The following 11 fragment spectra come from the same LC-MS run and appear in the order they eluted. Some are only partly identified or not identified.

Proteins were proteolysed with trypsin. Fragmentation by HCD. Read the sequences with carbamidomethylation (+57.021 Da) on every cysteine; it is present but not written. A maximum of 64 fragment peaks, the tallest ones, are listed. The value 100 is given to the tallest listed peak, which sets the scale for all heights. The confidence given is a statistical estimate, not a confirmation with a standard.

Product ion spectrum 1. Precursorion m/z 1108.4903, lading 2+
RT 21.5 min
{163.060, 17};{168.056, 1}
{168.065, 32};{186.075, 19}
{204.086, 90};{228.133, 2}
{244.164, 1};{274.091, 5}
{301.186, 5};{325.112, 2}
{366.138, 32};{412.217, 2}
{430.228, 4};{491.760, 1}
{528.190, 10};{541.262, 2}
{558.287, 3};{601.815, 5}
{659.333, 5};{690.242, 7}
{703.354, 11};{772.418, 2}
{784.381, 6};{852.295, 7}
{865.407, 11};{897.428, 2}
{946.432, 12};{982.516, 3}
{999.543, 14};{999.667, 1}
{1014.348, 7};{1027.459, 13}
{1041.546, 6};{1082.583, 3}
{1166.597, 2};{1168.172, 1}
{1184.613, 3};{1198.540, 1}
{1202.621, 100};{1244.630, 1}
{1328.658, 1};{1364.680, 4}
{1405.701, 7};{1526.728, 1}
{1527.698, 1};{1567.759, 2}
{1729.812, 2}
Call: LN[Glycan:HexNAc2Hex5]ITQEGPK, probable, 90%
Modifications: an N-glycan of composition HexNAc2Hex5 on N2 | Elemental formula: C89H150N14O50 | Explained intensity: 81% | Precursor neutral mass: 2214.966 Da
Fragment ions: HexNAc-2H2O oxonium 168.07 | HexNAc-H2O oxonium 186.08 | HexNAc oxonium 204.09 | b2 228.13 | y2 244.16 | y3 301.19 | HexHexNAc oxonium 366.14 | y4-H2O 412.22 | y4 430.23 | Hex2HexNAc oxonium 528.19 | y5-NH3 541.26 | y5 558.29 | Y1²⁺ 601.82 | y6 659.33 | Y2²⁺ 703.35 | y7 772.42 | Y3²⁺ 784.38 | Y4²⁺ 865.41 | Y5²⁺ 946.43 | Y0 999.54 | Y1 1202.62 | Y2 1405.70 | Y3 1567.76 | Y4 1729.81

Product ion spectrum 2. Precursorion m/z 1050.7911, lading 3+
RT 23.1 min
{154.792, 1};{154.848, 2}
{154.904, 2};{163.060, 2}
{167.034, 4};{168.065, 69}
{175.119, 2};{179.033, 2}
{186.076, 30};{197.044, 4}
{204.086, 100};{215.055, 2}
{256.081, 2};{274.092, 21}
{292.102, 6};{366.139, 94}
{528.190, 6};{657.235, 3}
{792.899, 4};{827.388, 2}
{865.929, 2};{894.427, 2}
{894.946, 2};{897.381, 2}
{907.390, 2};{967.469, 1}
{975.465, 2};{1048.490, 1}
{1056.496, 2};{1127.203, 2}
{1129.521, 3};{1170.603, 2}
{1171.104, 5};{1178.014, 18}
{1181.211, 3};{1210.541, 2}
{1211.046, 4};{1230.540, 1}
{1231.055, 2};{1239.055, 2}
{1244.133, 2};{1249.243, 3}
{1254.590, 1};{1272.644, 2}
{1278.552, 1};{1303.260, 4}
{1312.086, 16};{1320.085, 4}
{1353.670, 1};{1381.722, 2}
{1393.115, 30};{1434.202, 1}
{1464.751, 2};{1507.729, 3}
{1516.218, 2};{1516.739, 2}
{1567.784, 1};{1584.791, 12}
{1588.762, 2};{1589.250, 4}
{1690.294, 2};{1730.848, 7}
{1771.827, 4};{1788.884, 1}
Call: no confident match
Precursor neutral mass: 3149.351 Da

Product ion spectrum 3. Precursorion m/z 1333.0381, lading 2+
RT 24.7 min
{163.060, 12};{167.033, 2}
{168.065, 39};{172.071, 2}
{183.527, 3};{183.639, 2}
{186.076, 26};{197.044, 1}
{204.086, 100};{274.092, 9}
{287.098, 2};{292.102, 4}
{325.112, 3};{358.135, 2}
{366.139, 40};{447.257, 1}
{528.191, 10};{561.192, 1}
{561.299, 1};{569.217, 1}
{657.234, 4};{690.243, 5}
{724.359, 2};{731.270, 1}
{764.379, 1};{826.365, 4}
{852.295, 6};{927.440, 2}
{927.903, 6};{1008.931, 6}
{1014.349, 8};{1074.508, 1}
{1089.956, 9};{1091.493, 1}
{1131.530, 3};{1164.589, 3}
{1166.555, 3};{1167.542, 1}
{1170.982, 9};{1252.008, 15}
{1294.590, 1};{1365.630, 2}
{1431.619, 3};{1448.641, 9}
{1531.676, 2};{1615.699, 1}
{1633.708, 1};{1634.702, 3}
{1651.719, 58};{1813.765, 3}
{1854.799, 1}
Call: NGDAYGFYNNSVK with an N-glycan of about 1216 Da, composition not settled, probable, 90%
Precursor neutral mass: 2664.062 Da
Fragment ions: HexNAc-2H2O oxonium 168.07 | b2 172.07 | HexNAc-H2O oxonium 186.08 | HexNAc oxonium 204.09 | b3 287.10 | b4 358.14 | HexHexNAc oxonium 366.14 | y4 447.26 | Hex2HexNAc oxonium 528.19 | b6-NH3 561.19 | y5 561.30 | y6 724.36 | Y1²⁺ 826.37 | Y2²⁺ 927.90 | Y3²⁺ 1008.93 | Y4²⁺ 1089.96 | Y5²⁺ 1170.98 | Y0 1448.64 | Y1 1651.72 | Y2 1854.80

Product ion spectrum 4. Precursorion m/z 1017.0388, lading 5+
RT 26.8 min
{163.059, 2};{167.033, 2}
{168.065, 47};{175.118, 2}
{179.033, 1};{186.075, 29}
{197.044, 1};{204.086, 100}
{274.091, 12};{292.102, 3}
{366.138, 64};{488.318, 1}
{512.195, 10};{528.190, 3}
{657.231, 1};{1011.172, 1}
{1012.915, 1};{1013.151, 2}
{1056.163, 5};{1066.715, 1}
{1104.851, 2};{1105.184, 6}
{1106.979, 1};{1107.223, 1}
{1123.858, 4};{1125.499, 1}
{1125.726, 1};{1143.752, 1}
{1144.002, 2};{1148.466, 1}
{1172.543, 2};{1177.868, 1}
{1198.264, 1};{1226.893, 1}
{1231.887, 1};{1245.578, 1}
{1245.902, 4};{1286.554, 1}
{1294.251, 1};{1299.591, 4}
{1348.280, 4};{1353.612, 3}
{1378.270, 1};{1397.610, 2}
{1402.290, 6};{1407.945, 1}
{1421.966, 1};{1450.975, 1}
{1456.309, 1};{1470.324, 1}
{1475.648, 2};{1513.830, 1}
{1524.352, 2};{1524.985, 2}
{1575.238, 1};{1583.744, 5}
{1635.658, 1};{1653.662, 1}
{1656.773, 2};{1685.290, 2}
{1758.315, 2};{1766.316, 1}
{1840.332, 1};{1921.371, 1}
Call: unassigned
Precursor neutral mass: 5080.158 Da

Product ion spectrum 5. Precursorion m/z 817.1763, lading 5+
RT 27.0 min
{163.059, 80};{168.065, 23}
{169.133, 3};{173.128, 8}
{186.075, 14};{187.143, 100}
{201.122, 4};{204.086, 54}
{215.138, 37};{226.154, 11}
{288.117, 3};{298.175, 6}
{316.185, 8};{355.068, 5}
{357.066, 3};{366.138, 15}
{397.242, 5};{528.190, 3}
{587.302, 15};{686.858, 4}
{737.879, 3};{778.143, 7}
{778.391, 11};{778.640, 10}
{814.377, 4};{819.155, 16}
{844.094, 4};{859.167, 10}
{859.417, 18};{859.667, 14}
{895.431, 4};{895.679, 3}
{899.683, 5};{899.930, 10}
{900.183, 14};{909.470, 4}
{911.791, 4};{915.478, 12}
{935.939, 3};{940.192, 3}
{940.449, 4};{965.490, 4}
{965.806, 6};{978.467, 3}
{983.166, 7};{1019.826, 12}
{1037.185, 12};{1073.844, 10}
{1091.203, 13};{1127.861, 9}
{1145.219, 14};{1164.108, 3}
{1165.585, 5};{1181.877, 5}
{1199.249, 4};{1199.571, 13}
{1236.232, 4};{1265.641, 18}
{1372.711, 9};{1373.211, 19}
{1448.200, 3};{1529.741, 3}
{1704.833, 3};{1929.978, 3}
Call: unassigned
Precursor neutral mass: 4080.845 Da

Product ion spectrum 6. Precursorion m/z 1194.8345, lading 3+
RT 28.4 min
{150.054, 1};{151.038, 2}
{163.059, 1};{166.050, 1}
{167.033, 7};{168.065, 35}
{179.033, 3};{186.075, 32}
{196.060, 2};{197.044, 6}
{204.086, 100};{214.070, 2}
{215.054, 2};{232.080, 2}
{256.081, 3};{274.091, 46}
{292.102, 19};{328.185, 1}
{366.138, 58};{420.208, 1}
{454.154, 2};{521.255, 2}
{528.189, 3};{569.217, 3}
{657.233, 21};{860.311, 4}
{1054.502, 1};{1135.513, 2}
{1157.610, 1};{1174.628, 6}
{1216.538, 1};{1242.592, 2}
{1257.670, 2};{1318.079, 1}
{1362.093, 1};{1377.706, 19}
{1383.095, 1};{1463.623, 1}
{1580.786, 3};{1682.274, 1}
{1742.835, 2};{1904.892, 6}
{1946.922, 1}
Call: IVDVN[Glycan:HexNAc5Hex5NeuAc2]LTSEGK, probable, 90%
Modifications: an N-glycan of composition HexNAc5Hex5NeuAc2 on N5 | Elemental formula: C142H236N20O85 | Explained intensity: 86% | Precursor neutral mass: 3581.482 Da
Fragment ions: HexNAc-2H2O oxonium 168.07 | HexNAc-H2O oxonium 186.08 | HexNAc oxonium 204.09 | NeuAc-H2O oxonium 274.09 | NeuAc oxonium 292.10 | b3 328.19 | HexHexNAc oxonium 366.14 | y4 420.21 | y5 521.26 | Hex2HexNAc oxonium 528.19 | HexHexNAcNeuAc oxonium 657.23 | Y0 1174.63 | Y1 1377.71 | Y2 1580.79 | Y3 1742.84 | Y4 1904.89

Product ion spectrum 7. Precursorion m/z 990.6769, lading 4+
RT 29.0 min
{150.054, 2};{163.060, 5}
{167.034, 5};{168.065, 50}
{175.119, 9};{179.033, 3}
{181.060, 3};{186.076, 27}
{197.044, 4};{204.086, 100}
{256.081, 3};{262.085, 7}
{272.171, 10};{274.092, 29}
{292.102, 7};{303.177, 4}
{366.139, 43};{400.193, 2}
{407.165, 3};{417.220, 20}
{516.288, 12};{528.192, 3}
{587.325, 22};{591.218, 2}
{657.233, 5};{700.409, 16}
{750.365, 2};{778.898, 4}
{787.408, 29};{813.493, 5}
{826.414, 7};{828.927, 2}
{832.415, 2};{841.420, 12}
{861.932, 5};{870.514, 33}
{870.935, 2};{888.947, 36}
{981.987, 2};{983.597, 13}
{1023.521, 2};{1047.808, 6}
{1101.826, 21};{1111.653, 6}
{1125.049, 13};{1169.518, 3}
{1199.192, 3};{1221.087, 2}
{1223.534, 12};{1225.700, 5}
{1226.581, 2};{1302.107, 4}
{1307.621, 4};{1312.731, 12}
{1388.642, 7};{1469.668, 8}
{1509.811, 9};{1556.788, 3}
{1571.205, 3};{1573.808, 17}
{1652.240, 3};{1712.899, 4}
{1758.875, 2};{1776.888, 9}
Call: NM[Oxidation]SNQLGLLAVNQR with an N-glycan of about 2385 Da, composition not settled, taking the precursor as the M+1 isotope peak, probable, 90%
Precursor neutral mass: 3958.678 Da
Fragment ions: HexNAc-2H2O oxonium 168.07 | y1 175.12 | HexNAc-H2O oxonium 186.08 | HexNAc oxonium 204.09 | b2 262.09 | y2 303.18 | HexHexNAc oxonium 366.14 | y3-NH3 400.19 | y3 417.22 | y4 516.29 | Hex2HexNAc oxonium 528.19 | y5 587.33 | b5 591.22 | y6 700.41 | Y0²⁺ 787.41 | y7 813.49 | y8 870.51 | Y1²⁺ 888.95 | y9 983.60 | y10 1111.65 | y11 1225.70 | y12 1312.73 | Y0 1573.81 | Y1 1776.89

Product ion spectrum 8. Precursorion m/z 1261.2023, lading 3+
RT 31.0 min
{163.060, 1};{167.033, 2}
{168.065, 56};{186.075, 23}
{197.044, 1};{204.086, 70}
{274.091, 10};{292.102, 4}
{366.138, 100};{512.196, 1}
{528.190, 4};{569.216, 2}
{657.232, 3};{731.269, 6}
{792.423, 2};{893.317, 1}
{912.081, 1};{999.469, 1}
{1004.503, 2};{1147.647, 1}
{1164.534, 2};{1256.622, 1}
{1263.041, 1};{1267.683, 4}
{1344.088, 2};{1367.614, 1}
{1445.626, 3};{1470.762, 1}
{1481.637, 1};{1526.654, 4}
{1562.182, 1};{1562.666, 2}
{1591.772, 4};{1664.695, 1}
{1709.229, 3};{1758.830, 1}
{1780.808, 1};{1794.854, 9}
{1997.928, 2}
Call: NLTVCPDGALFEQK with an N-glycan of about 2190 Da, composition not settled, probable, 90%
Precursor neutral mass: 3780.585 Da
Fragment ions: HexNAc-2H2O oxonium 168.07 | HexNAc-H2O oxonium 186.08 | HexNAc oxonium 204.09 | NeuAc-H2O oxonium 274.09 | NeuAc oxonium 292.10 | HexHexNAc oxonium 366.14 | HexHexNAcFuc oxonium 512.20 | Hex2HexNAc oxonium 528.19 | HexHexNAcNeuAc oxonium 657.23 | y7 792.42 | Y2²⁺ 999.47 | y9 1004.50 | y10 1164.53 | Y0 1591.77 | Y1 1794.85 | Y2 1997.93

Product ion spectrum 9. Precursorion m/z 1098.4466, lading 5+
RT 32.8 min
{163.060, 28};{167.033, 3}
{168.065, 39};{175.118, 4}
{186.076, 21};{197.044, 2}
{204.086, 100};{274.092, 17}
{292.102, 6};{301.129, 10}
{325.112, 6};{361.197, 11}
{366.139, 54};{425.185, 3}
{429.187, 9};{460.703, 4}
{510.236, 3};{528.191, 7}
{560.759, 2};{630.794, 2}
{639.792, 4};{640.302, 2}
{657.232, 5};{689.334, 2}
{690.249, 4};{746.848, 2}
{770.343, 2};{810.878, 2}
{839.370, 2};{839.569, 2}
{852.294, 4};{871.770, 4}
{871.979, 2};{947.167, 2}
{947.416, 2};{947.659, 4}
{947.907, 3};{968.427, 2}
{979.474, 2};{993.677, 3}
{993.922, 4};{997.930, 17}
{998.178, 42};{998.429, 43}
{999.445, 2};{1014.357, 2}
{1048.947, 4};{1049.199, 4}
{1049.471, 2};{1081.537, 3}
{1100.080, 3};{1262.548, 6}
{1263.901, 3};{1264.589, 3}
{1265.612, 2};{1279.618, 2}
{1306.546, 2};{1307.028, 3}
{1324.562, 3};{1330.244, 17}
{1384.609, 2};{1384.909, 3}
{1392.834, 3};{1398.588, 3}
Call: YHQPGHEAVTSAVDQLQQEFHCCGSNNSQDWR with an N-glycan of about 1703 Da, composition not settled, probable, 90%
Precursor neutral mass: 5487.197 Da
Fragment ions: HexNAc-2H2O oxonium 168.07 | y1 175.12 | HexNAc-H2O oxonium 186.08 | HexNAc oxonium 204.09 | b2 301.13 | y2 361.20 | HexHexNAc oxonium 366.14 | b7²⁺ 425.19 | b3 429.19 | b8²⁺ 460.70 | b9²⁺ 510.24 | Hex2HexNAc oxonium 528.19 | b10²⁺ 560.76 | b12-H2O²⁺ 630.79 | b12²⁺ 639.79 | b13²⁺ 689.33 | b14²⁺ 746.85 | b15²⁺ 810.88 | Y0⁴⁺ 947.17 | Y0⁴⁺+i 947.42 | Y0⁴⁺+2i 947.66 | Y0⁴⁺+3i 947.91 | Y1⁴⁺ 997.93 | Y1⁴⁺+i 998.18 | Y1⁴⁺+2i 998.43 | Y0³⁺ 1262.55 | y22-H2O²⁺ 1324.56 | Y1³⁺ 1330.24

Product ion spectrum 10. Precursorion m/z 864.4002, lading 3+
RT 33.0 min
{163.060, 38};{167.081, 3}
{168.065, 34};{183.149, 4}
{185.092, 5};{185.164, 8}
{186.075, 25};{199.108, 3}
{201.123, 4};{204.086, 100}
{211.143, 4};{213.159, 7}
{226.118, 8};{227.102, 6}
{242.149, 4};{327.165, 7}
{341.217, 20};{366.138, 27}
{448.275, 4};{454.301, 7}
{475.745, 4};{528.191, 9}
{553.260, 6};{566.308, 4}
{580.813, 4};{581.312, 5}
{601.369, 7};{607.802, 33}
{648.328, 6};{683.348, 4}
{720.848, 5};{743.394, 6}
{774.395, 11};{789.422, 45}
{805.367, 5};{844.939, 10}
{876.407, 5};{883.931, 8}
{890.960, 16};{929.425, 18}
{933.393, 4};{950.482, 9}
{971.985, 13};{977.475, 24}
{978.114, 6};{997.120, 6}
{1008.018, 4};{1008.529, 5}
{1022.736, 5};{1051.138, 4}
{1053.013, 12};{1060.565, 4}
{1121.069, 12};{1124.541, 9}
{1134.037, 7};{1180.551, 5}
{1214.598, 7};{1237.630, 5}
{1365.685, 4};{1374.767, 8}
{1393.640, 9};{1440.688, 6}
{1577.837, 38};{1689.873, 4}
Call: LVQLFPN[Glycan:HexNAc2Hex5]DTSLK, probable, 90%
Modifications: an N-glycan of composition HexNAc2Hex5 on N7 | Elemental formula: C109H179N17O54 | Explained intensity: 56% | Precursor neutral mass: 2590.179 Da
Fragment ions: HexNAc-2H2O oxonium 168.07 | a2 185.16 | HexNAc-H2O oxonium 186.08 | internal-SL 201.12 | HexNAc oxonium 204.09 | b2 213.16 | internal-QL 242.15 | b3 341.22 | HexHexNAc oxonium 366.14 | y4 448.28 | b4 454.30 | Hex2HexNAc oxonium 528.19 | b5 601.37 | Y3³⁺ 648.33 | y7 774.40 | Y1²⁺ 789.42 | Y2²⁺ 890.96 | Y3²⁺ 971.99 | Y4²⁺ 1053.01 | Y5²⁺ 1134.04 | Y0 1374.77 | Y1 1577.84

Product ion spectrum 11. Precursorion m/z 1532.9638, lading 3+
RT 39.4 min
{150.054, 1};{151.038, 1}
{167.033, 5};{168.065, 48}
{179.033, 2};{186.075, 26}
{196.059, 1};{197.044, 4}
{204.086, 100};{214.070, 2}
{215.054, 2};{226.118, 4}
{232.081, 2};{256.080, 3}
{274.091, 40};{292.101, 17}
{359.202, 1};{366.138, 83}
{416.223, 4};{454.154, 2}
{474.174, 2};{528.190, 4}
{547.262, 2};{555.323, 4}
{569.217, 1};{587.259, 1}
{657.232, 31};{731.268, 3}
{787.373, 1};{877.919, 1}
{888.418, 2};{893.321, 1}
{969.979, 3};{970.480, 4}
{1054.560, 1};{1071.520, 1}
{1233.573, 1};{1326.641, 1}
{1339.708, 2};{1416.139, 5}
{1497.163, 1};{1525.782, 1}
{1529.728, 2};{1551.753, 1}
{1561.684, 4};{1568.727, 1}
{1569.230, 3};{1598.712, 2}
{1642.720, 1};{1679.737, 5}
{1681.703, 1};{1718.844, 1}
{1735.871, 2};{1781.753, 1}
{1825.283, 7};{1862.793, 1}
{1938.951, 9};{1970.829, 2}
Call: ALPQPQN[Glycan:HexNAc5Hex6NeuAc3]VTSLLGCTH, probable, 90%
Modifications: an N-glycan of composition HexNAc5Hex6NeuAc3 on N7 | Elemental formula: C183H298N30O103S | Explained intensity: 82% | Precursor neutral mass: 4595.870 Da
Fragment ions: HexNAc-2H2O oxonium 168.07 | HexNAc-H2O oxonium 186.08 | HexNAc oxonium 204.09 | internal-PQ 226.12 | NeuAc-H2O oxonium 274.09 | NeuAc oxonium 292.10 | HexHexNAc oxonium 366.14 | y4 474.17 | Hex2HexNAc oxonium 528.19 | y5 587.26 | HexHexNAcNeuAc oxonium 657.23 | y7 787.37 | y8 888.42 | Y1²⁺ 969.98 | Y1²⁺+i 970.48 | Y2²⁺ 1071.52 | Y4²⁺ 1233.57 | y12 1326.64 | y14 1551.75 | Y0 1735.87 | Y1 1938.95